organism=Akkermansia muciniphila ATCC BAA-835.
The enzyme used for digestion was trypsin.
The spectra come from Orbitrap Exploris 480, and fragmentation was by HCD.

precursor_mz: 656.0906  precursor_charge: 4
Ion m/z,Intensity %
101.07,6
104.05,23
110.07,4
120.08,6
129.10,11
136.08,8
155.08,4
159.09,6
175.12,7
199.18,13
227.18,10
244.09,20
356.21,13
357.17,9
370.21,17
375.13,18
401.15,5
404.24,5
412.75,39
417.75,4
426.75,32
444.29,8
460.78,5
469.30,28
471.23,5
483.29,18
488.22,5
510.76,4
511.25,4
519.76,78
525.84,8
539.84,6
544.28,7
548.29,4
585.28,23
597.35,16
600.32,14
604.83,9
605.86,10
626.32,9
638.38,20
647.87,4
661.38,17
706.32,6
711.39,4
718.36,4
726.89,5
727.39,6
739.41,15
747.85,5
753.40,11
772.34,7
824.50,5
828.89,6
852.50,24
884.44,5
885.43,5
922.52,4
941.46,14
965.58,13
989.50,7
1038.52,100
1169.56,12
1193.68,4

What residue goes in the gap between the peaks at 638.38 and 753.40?
That is a gap of 115.02, so it matches aspartate (D) (residue mass 115.03).

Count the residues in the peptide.
Peptide length = 23 residues.

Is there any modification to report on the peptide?
None.

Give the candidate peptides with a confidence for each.
RDKPELILLDQMMPGMDGHGVLR 0.99

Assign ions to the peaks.
101.07 Imm-Q | 104.05 Imm-M | 110.07 Imm-H | 155.08 internal PG | 175.12 y1+ | 199.18 internal LI-CO | 227.18 internal LI | 244.09 internal DQ | 357.17 internal LDQ | 370.21 b6++ | 375.13 internal DQM | 401.15 internal PGMD | 417.75 b7-H2O++ | 426.75 b7++ | 444.29 y4+ | 471.23 y9++ | 483.29 b8++ | 488.22 internal LDQM | 510.76 y10-H2O++ | 511.25 y10-NH3++ | 519.76 y10++ | 539.84 b9++ | 585.28 y11++ | 597.35 b10++ | 626.32 b5+ | 638.38 y6+ | 661.38 b11++ | 706.32 y13-NH3++ | 726.89 b12++ | 727.39 b12++ 13C | 739.41 b6+ | 753.40 y7+ | 772.34 y14++ | 824.50 a7+ | 828.89 y15++ | 852.50 b7+ | 884.44 y8+ | 885.43 y16++ | 941.46 y9+ | 965.58 b8+ | 989.50 y18-H2O++ | 1038.52 y10+ | 1169.56 y11+ | 1193.68 b10+

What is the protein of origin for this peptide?
Two component transcriptional regulator, winged helix family (Amuc_1110, B2UR51), residues 43 to 65.